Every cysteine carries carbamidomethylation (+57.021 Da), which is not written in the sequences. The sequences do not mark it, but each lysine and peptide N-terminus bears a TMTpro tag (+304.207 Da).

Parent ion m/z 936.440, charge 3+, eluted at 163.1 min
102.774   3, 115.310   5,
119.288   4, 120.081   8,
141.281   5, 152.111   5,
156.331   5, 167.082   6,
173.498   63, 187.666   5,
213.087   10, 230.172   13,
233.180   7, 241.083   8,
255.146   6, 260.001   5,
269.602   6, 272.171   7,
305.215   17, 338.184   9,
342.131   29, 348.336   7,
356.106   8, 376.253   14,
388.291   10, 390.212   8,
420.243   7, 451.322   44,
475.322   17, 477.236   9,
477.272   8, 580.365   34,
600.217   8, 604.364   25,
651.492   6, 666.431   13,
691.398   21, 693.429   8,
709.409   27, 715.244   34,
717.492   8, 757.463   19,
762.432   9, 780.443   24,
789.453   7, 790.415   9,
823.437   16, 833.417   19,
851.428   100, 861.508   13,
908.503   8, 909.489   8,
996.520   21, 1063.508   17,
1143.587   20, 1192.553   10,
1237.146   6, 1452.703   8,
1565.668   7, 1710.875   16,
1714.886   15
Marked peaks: 120.081 = immonium F | 213.087 = int. PD | 305.215 = cleaved tag | 342.131 = int. PDE | 376.253 = b1 | 451.322 = y1 | 475.322 = b2 | 580.365 = y2 | 600.217 = int. PDEEE | 604.364 = b3 | 691.398 = b4 | 709.409 = y3 | 715.244 = int. PDEEED | 762.432 = y4-H2O | 780.443 = y4 | 823.437 = a5 | 833.417 = b5-H2O | 851.428 = b5 | 909.489 = y5 | 996.520 = y6 | 1063.508 = b7 | 1143.587 = y7 | 1192.553 = b8 | 1565.668 = b11
Hits:
1. AVESCPDEEEDVFSEAEEK (confidence 99%)
Elemental formula: C106[13C]14H185N23[15N]4O47S; Bond coverage: 15 of 18; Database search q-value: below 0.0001; Residues whose order the peaks leave open: P6-D7, E9-D11

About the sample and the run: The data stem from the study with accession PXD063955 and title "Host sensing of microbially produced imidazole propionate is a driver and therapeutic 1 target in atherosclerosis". The sample was prepared from Mus musculus. Digested with trypsin. Instrument and fragmentation method: Orbitrap Fusion, HCD.